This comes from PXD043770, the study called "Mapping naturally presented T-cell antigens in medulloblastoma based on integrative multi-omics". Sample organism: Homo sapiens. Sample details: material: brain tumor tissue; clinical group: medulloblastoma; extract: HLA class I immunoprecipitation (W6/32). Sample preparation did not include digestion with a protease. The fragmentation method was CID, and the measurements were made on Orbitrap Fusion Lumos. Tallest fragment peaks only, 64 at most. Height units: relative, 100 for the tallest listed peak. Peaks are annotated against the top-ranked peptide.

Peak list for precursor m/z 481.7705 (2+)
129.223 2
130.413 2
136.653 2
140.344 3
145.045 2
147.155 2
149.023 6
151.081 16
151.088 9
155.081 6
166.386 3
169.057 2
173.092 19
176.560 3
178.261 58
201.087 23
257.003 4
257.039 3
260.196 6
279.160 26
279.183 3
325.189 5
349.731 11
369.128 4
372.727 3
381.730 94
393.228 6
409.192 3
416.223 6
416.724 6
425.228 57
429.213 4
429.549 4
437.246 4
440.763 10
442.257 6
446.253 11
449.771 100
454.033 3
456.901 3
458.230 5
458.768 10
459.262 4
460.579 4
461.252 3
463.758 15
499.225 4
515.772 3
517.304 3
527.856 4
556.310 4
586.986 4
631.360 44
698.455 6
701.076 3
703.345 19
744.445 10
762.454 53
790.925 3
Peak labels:
* 173.092 = a2
* 201.087 = b2
* 260.196 = y2
* 349.731 = y7-CH4SO^2
* 381.730 = y7^2
* 416.223 = b8^2
* 437.246 = y8-H2O^2
* 446.253 = y8^2
* 449.771 = precursor-CH4SO^2
* 556.310 = b6
* 698.455 = y7-CH4SO
* 703.345 = b7
* 762.454 = y7
Best candidate: AEGGKIM(+15.99)KI (prob. 0.99)
PTMs: oxidation on M7 | Chemical formula: C41H75N11O13S | Share of listed intensity explained: 48% | Bonds covered: 5 of 8 | Protein match: von Willebrand factor (VWF, P04275) | Measured neutral mass: 961.526 Da | Stretches of unproven order: G3-I6